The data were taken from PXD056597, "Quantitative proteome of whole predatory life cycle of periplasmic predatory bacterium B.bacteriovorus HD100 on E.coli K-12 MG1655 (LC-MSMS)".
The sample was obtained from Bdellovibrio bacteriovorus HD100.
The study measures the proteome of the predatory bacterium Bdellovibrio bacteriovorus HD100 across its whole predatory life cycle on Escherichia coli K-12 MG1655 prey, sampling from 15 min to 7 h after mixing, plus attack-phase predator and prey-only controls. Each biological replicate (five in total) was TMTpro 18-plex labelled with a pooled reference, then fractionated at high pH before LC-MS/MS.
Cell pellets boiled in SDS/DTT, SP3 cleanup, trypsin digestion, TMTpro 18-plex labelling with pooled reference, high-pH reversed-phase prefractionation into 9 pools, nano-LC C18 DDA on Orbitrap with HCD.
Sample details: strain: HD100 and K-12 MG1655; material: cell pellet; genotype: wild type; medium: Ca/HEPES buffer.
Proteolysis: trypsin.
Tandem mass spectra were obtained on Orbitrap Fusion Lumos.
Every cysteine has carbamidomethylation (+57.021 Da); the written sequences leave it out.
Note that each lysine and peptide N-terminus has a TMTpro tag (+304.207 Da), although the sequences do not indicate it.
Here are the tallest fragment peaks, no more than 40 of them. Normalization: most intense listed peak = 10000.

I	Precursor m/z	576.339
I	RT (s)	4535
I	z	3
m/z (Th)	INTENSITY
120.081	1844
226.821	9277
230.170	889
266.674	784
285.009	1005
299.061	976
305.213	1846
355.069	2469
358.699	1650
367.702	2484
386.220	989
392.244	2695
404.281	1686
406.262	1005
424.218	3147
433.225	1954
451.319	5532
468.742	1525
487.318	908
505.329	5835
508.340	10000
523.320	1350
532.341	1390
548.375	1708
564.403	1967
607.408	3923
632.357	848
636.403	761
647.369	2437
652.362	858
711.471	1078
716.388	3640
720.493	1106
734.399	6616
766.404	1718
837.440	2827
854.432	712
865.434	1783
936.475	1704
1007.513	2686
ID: VQDSMAALVGK
Reliability: secure, 99%
Lower-ranked matches: -
Modified residues: only the fixed ones; Matched intensity: 48%; Cleavages seen: 10 of 10; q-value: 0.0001; From protein: VWFA domain-containing protein (Bd3132, Q6MIM2); Measured neutral mass: 1725.995 Da; Order taken from the database: none
Fragment ions: 305.21 (cleaved tag), 404.28 (b1), 451.32 (y1), 508.34 (y2), 532.34 (b2), 607.41 (y3), 647.37 (b3), 716.39 (b4-18), 720.49 (y4), 734.40 (b4), 837.44 (a5), 865.43 (b5), 936.48 (b6), 1007.51 (b7)